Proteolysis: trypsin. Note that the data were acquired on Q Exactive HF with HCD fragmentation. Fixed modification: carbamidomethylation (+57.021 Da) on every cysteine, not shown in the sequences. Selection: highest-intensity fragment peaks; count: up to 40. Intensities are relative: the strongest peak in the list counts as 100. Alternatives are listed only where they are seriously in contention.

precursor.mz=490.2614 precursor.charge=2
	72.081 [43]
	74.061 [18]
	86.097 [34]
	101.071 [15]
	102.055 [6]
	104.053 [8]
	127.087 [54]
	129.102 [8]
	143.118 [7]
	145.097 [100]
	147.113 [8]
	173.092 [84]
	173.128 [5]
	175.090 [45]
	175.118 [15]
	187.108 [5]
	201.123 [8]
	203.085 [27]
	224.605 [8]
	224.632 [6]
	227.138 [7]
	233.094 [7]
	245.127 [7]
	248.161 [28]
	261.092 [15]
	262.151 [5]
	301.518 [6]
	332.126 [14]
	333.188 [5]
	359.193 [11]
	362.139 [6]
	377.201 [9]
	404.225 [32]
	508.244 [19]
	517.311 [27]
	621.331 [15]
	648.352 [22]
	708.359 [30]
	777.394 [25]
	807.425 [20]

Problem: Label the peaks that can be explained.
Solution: 72.081 -> immonium V, 74.061 -> a1, 86.097 -> immonium L/I, 102.055 -> immonium E, 104.053 -> immonium M, 129.102 -> y1-18, 145.097 -> a2, 147.113 -> y1, 173.092 -> b2, 173.128 -> internal SI-28, 187.108 -> internal VS, 201.123 -> internal SI, 233.094 -> internal ME-28, 248.161 -> y2, 261.092 -> internal ME, 359.193 -> b4, 362.139 -> internal MET, 377.201 -> y3, 508.244 -> y4, 621.331 -> y5, 708.359 -> y6, 807.425 -> y7

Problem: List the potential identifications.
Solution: TAVSIMETK 0.99
Likely also present: AMEMIAASR [z=2] - 175.118 -> y1, 203.085 -> b2, 262.151 -> y2, 332.126 -> b3, 333.188 -> y3, 404.225 -> y4, 517.311 -> y5, 648.352 -> y6, 777.394 -> y7